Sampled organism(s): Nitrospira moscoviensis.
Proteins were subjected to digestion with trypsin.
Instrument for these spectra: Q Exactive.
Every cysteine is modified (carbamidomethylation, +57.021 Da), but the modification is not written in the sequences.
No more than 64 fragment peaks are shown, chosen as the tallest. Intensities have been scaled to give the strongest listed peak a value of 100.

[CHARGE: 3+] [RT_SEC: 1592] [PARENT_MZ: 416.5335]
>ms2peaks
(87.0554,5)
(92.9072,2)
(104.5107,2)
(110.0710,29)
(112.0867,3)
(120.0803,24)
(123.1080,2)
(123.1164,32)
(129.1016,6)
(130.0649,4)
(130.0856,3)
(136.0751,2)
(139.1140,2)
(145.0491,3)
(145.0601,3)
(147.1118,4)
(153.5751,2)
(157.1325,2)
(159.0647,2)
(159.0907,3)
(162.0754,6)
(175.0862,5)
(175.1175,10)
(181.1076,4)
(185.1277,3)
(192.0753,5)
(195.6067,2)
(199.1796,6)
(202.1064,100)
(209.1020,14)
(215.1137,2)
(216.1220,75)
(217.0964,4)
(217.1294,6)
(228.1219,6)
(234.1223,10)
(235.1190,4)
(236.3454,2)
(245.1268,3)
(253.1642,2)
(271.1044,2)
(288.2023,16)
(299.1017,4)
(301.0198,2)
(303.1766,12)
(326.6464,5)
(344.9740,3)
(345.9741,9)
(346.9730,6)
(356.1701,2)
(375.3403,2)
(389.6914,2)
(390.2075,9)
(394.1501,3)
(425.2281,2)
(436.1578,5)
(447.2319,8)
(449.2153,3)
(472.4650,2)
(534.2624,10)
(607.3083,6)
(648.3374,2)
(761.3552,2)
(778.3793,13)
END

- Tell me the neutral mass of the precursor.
  1246.579 Da, which is the difference m/z − 1.00728 multiplied by 3.

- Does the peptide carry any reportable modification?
  Nope.

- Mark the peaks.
  87.0554 a_1
110.0710 imm H
112.0867 imm R-NH3
120.0803 imm F
175.1175 y_1
195.6067 y_4²⁺
215.1137 y_5-H2O²⁺
234.1223 a_2
303.1766 y_3
356.1701 internal FAH
389.6914 y_8²⁺
390.2075 y_4
447.2319 y_5
449.2153 y_9-H2O²⁺
534.2624 y_6
761.3552 y_8-NH3
778.3793 y_8

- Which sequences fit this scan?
  NFAHPFSGSGAR, 0.99

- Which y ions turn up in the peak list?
  y1, y3, y4, y5, y6 and y8.

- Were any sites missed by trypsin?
  Missed cleavages: none.